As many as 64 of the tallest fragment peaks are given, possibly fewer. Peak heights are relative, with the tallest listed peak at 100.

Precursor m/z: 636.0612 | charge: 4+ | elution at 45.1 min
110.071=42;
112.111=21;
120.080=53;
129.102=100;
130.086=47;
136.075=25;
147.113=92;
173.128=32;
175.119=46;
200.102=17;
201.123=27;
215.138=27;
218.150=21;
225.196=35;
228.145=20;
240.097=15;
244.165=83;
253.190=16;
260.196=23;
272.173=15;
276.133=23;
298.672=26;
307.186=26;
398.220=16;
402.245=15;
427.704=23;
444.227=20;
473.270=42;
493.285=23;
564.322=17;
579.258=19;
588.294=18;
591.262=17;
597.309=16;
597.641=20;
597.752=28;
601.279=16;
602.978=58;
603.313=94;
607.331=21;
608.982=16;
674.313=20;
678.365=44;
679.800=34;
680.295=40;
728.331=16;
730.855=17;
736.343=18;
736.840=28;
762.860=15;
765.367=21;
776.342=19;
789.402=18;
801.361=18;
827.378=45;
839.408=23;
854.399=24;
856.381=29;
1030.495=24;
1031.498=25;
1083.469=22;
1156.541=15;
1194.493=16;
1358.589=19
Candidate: [Acetyl]-KKDQVTAQEIFQDNHEDGPTAK (90%)
Bonds covered: 8 of 21 | From protein: X-ray repair cross-complementing protein 5 (XRCC5, P13010) | Protein positions: 544-565 | Organism: Homo sapiens | Neutral mass: 2540.216 Da
What each peak is:
Imm-H	110.071
Imm-F	120.080
y1-H2O	129.102
y1-NH3	130.086
y1	147.113
y2-NH3	201.123
y2	218.150
b7-H2O²⁺	398.220
y8²⁺	427.704
y5	473.270
y6	588.294
y11-NH3²⁺	597.752
y12²⁺	679.800
y13²⁺	736.343
y13²⁺ M+1	736.840
y8	854.399
y15-NH3²⁺	856.381
y10	1083.469
y11-NH3	1194.493
y12	1358.589

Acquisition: Sample organism: Homo sapiens. Sample conditions: clinical group: histologically normal; time: adult; material: testis; extract: SDS-PAGE gel protein fractionation; method: gel fractionation, LTQ Orbitrap Elite; fraction: 09. The proteins were cleaved with trypsin. Fragmentation used: HCD.